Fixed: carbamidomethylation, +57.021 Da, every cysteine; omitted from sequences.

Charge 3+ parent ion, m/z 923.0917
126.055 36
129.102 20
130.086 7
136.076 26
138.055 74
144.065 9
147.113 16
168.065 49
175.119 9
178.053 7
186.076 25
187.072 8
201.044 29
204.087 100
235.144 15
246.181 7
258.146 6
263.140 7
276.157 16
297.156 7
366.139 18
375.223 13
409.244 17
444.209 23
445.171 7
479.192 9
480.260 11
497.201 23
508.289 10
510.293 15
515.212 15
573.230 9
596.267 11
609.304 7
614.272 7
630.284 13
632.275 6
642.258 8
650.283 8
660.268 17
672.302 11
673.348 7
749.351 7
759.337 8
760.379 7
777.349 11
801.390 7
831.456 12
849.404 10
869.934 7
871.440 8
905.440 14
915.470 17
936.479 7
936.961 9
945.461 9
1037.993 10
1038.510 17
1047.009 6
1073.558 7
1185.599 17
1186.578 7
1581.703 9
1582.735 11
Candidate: unassigned
Precursor neutral mass: 2766.253 Da

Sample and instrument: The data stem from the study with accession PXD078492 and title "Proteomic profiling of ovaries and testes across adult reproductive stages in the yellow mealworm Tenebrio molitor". Organism: Tenebrio molitor. Sample conditions: material: ovary; time: 1 days post-eclosion. Enzyme: trypsin. Data were collected with HCD fragmentation on Q Exactive HF.